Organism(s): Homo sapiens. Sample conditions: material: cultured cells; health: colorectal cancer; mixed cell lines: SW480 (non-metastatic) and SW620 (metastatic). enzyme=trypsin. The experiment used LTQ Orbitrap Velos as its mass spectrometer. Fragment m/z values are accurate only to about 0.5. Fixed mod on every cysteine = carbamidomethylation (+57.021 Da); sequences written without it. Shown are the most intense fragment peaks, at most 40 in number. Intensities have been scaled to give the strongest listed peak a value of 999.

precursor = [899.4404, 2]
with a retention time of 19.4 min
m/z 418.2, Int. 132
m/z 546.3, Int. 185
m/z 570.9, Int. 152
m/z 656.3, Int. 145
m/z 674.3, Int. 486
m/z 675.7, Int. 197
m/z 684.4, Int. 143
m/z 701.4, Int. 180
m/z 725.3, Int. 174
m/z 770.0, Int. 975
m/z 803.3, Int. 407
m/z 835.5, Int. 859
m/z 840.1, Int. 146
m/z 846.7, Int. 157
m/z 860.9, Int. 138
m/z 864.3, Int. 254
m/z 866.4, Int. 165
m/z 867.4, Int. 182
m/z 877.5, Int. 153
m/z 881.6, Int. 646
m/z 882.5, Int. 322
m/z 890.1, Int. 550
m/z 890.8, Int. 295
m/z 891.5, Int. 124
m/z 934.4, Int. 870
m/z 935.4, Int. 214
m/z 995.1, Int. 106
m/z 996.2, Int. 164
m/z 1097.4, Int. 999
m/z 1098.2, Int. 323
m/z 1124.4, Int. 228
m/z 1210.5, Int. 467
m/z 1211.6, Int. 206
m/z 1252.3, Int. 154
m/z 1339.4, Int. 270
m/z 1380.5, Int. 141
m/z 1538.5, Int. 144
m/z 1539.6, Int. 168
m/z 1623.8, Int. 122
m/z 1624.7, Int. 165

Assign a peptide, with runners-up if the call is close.
KMAQELYMEQKNER, very strong, 99%

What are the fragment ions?
y3	418.2
y4	546.3
y5-H2O	656.3
y5	674.3
b6-NH3	684.4
b6	701.4
y11-H2O²⁺	725.3
y12²⁺	770.0
y6	803.3
y13²⁺	835.5
b7	864.3
prec-H2O²⁺	890.1
y7	934.4
y7+i	935.4
y8	1097.4
y8+i	1098.2
b9	1124.4
y9	1210.5
y9+i	1211.6
b10	1252.3
y10	1339.4
b11	1380.5
y12	1538.5
y12+i	1539.6
b13	1623.8

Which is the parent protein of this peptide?
Eukaryotic translation initiation factor 3 subunit B (EIF3B, P55884), residues 762 to 775.